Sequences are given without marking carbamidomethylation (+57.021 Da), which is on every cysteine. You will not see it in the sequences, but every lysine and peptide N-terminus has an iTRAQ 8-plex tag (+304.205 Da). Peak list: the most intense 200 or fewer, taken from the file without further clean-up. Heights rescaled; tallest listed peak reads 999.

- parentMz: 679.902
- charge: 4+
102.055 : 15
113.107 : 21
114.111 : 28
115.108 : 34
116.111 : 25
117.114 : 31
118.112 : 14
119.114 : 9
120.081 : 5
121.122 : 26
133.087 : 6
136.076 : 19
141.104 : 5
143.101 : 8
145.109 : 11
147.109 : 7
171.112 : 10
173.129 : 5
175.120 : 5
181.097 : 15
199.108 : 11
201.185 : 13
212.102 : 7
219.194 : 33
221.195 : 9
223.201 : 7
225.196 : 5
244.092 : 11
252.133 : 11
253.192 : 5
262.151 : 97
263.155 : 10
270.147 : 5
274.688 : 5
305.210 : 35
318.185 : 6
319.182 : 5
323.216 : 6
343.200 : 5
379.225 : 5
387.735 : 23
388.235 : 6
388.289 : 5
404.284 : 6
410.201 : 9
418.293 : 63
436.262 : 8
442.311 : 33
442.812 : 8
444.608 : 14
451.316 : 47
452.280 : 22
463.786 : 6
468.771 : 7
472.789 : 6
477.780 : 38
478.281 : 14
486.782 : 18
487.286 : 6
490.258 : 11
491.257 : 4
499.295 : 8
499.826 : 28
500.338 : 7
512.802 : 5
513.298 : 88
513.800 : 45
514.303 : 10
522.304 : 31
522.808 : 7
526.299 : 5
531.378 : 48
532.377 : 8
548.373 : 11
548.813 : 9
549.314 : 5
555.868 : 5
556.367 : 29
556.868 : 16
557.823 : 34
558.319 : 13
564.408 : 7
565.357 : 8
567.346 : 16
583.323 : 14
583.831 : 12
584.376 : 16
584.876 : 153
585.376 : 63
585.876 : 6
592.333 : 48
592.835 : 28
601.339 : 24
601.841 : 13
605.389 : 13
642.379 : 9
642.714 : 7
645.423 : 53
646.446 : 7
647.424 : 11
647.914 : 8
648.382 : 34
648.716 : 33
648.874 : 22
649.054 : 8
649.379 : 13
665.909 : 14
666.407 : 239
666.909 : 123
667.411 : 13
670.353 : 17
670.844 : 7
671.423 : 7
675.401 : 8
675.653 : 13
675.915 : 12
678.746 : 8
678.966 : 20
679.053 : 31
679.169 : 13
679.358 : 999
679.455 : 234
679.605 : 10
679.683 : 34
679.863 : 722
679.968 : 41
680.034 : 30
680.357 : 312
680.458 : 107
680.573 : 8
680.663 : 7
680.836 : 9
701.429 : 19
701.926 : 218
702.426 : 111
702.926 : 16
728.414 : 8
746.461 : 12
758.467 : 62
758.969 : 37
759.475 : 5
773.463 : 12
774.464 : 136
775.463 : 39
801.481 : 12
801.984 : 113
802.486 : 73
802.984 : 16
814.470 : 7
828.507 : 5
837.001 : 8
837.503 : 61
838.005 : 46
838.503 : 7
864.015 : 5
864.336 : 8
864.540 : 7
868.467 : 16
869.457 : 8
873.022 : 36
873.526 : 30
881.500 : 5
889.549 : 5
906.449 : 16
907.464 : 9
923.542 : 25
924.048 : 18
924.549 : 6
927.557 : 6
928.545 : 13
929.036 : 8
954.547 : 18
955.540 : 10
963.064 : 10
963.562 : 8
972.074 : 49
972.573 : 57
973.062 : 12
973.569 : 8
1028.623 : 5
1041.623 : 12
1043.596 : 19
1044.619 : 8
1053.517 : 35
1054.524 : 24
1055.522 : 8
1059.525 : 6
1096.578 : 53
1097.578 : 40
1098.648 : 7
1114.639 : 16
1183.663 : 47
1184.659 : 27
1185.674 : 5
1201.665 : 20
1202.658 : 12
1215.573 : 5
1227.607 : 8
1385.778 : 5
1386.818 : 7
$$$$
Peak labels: 102.055 [Imm-E], 113.107 [reporter], 114.111 [reporter], 115.108 [reporter], 116.111 [reporter], 117.114 [reporter], 118.112 [reporter], 119.114 [reporter], 121.122 [reporter], 136.076 [Imm-Y], 171.112 [internal GL], 181.097 [internal PT-H2O], 199.108 [internal PT], 244.092 [internal NE], 305.210 [cleaved tag], 418.293 [b1], 442.311 [y2^2], 442.812 [y2^2 M+1], 444.608 [y6^3], 451.316 [y1], 499.826 [y3^2], 531.378 [b2], 532.377 [b2 M+1], 556.367 [y4^2], 556.868 [y4^2 M+1], 584.876 [y5^2], 585.376 [y5^2 M+1], 585.876 [y5^2 M+2], 645.423 [b3], 648.382 [y13^3], 648.716 [y13^3 M+1], 649.054 [y13^3 M+2], 666.407 [y6^2], 666.909 [y6^2 M+1], 667.411 [y6^2 M+2], 675.401 [p-H2O^4], 675.653 [p-NH3^4], 701.926 [y7^2], 702.426 [y7^2 M+1], 702.926 [y7^2 M+2], 758.467 [y8^2], 758.969 [y8^2 M+1], 759.475 [y8^2 M+2], 774.464 [b4], 775.463 [b4 M+1], 801.984 [y9^2], 802.486 [y9^2 M+1], 802.984 [y9^2 M+2], 837.503 [y10^2], 838.005 [y10^2 M+1], 838.503 [y10^2 M+2], 864.015 [y11-H2O^2], 873.022 [y11^2], 873.526 [y11^2 M+1], 923.542 [y12^2], 924.048 [y12^2 M+1], 924.549 [y12^2 M+2], 954.547 [b6-H2O], 963.064 [y13-H2O^2], 963.562 [y13-H2O^2 M+1], 972.074 [y13^2], 972.573 [y13^2 M+1], 1043.596 [b7], 1114.639 [b8], 1183.663 [b9-H2O], 1184.659 [b9-H2O M+1], 1201.665 [b9], 1202.658 [b9 M+1], 1385.778 [b11]
Best match: IINEPTAASLAYGLDKK
Conf.: 0.99
Mods: only the fixed ones | Chemical formula: C102[13C]21H206N29[15N]3O35 | Calculated monoisotopic mass: 2715.5939 Da | Cleavages seen: 16 of 16 | Source protein: Chaperone protein dnaK (dnaK, A0T0H7) | Protein's organism: Phaeodactylum tricornutum

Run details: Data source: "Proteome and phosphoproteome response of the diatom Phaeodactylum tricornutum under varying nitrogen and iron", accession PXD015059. Sample from Phaeodactylum tricornutum. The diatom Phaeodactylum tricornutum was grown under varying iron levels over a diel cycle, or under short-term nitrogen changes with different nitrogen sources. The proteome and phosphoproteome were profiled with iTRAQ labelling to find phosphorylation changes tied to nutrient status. Conditions of this sample: material: cells. Enzyme used for proteolysis: trypsin. The peptides were measured on LTQ Orbitrap Velos.